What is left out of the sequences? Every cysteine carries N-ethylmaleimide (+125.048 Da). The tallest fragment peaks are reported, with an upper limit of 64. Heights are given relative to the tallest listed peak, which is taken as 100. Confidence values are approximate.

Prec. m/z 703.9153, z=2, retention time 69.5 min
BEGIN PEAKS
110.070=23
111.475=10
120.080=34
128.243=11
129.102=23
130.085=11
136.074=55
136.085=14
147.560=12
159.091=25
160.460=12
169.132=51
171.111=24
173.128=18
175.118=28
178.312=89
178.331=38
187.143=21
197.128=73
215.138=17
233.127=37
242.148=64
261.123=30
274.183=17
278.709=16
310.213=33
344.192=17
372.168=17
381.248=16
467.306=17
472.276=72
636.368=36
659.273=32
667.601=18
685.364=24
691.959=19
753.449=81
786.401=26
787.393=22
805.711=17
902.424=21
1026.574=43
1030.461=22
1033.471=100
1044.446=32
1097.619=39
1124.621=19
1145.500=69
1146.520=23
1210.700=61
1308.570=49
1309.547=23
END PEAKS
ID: PVLASSVPAIPLDK
Confidence: 90%
Mass error: -1.4 ppm
Neutral mass: 1405.816 Da
Order not fixed by the main ion series: P1-V2, S5-V7, P8-I10, P11-K14
Peak labels:
129.102,y1-18
130.085,y1-17
169.132,a2
197.128,b2
310.213,b3
381.248,b4
472.276,y4
636.368,b7-18
753.449,y7
1026.574,y10
1097.619,y11
1210.700,y12

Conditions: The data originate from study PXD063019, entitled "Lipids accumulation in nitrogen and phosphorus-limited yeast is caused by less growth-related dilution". Organisms in this study: Yarrowia lipolytica and Rhodotorula toruloides. The sample: strain: IFO0880; material: cells; method: label-free data-dependent acquisition, Orbitrap Fusion Lumos. Proteins were subjected to digestion with trypsin. For these spectra the fragmentation method was HCD.